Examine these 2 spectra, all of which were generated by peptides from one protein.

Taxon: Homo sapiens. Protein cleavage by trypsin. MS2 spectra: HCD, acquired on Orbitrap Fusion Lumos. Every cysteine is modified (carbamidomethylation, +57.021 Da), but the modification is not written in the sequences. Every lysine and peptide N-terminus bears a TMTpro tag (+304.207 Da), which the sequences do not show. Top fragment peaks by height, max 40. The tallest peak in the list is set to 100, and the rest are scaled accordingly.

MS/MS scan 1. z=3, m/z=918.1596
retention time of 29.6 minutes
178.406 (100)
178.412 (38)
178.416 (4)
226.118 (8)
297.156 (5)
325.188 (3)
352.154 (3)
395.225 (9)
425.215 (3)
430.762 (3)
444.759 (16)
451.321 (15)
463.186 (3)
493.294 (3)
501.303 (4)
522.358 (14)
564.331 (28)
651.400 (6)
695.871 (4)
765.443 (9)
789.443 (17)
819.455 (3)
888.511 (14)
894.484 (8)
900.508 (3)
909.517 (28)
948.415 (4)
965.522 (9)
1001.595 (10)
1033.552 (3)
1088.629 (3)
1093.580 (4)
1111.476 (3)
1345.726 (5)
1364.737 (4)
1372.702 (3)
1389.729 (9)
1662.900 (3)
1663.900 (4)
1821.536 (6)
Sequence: STAPQVLSTSSPAQQAENEAK
P(correct): 99%
Other contenders: none
Fragment matches:
564.331,b3
789.443,b5
451.321,y1
522.358,y2
888.511,b6
1001.595,b7
1389.729,y10
965.522,y6
765.443,y4
894.484,y5
651.400,y3
297.156,internal APQ
1345.726,b11-H2O
1093.580,y7
1088.629,b8
425.215,internal PAQQ
1372.702,y10-NH3
493.294,b2
325.188,internal PQV

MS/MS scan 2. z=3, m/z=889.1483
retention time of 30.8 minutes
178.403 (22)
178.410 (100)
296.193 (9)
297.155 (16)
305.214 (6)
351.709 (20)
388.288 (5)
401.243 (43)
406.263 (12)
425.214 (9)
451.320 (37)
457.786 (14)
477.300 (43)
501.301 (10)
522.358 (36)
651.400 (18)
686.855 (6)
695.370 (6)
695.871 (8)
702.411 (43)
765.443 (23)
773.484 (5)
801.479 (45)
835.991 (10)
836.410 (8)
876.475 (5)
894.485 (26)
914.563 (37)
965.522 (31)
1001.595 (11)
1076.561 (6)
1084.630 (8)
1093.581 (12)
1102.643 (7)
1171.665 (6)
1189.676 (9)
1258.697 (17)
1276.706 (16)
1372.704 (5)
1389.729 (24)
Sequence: TAPQVLSTSSPAQQAENEAK
P(correct): 99%
Other contenders: none
Fragment matches:
801.479,b5
702.411,b4
477.300,b2
451.320,y1
914.563,b6
522.358,y2
965.522,y6
894.485,y5
1389.729,y10
765.443,y4
651.400,y3
1258.697,b10-H2O
1276.706,b10
297.155,internal APQ
1093.581,y7
406.263,b1
1001.595,b7
1189.676,b9
425.214,internal PAQQ
695.871,y10 2+ iso1
1084.630,b8-H2O
1102.643,b8
686.855,y10-NH3 2+
695.370,y10 2+
1171.665,b9-H2O
1076.561,y7-NH3
305.214,tag ion
1372.704,y10-NH3
876.475,y5-H2O
773.484,a5

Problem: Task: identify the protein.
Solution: NSFL1 cofactor p47 (NSFL1C, Q9UNZ2).

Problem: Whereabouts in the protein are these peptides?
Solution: STAPQVLSTSSPAQQAENEAK (262-282), TAPQVLSTSSPAQQAENEAK (263-282).

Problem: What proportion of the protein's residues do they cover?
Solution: Sequence coverage: 21/370 residues, 6%.